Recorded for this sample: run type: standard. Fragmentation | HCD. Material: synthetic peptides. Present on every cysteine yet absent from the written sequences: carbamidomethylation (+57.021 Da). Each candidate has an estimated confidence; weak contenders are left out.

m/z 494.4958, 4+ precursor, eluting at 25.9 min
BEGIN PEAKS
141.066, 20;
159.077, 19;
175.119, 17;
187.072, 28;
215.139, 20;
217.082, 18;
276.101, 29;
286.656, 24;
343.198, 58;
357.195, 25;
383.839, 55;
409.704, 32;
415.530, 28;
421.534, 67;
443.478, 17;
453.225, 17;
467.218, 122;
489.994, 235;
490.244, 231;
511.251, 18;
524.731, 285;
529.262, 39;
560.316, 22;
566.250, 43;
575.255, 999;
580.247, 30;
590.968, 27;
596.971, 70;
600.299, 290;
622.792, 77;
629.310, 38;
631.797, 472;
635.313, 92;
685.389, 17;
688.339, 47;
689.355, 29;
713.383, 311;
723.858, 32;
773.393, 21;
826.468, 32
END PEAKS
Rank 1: ADDKVAILTDDEEEQKR, secure, 99%
Mods: none
Molecular formula: C81H135N23O34
Mass error: -0.0 ppm
Matched intensity: 94%
Bonds covered: 13 of 16
Measured neutral mass: 1973.954 Da
Peaks accounted for: 575.255 -> y9²⁺; 631.797 -> y10²⁺; 713.383 -> b7; 600.299 -> b6; 524.731 -> y8²⁺; 489.994 -> precursor-H2O⁴⁺; 490.244 -> precursor-NH3⁴⁺; 467.218 -> y7²⁺; 635.313 -> y16³⁺; 622.792 -> y10-H2O²⁺; 596.971 -> y15³⁺; 421.534 -> y10³⁺; 343.198 -> int DKV; 383.839 -> y9³⁺; 688.339 -> y11²⁺; 566.250 -> y9-H2O²⁺; 529.262 -> b5; 826.468 -> b8; 409.704 -> y6²⁺; 723.858 -> y12²⁺; 689.355 -> y5; 187.072 -> b2; 357.195 -> b7²⁺; 560.316 -> y4; 773.393 -> y13²⁺; 215.139 -> int LT; 159.077 -> a2; 511.251 -> b5-H2O; 217.082 -> int TD; 685.389 -> a7; 175.119 -> y1